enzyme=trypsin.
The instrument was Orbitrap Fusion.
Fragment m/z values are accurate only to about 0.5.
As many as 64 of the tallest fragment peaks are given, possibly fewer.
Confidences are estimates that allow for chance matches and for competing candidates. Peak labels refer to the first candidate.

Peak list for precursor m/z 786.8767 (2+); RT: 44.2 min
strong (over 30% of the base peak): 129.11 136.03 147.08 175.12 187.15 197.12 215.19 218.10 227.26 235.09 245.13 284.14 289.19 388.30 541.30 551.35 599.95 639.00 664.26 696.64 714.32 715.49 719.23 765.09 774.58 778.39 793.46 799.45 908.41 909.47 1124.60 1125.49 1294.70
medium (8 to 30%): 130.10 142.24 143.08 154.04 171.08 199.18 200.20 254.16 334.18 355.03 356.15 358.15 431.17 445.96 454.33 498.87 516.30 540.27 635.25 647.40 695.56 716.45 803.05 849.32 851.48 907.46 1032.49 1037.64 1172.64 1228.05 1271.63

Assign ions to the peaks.
147.08 = y(1) +K | 218.10 = y(2) +A | 289.19 = y(3) +A | 388.30 = y(4) +V | 551.35 = y(5) +Y | 664.26 = y(6) +L | 793.46 = y(7) +E | 908.41 = y(8) +D | 1037.64 = y(9) +E | 1124.60 = y(10) +S | 1271.63 = y(11) +M(+15.99) | 215.19 = b(2) +LT | 129.11 = y(1)-H2O | 200.20 = y(2)-H2O | 445.96 = y(8)-H2O++ | 197.12 = b(2)-H2O | 284.14 = b(3)-H2O | 431.17 = b(4)-H2O | 187.15 = a(2) | 647.40 = y(6)-NH3 or b(6)-H2O | 136.03 = imm Y | 1125.49 = y(10) isotope

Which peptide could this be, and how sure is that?
- LTSM(+15.99)SEDELYVAAK | 0.99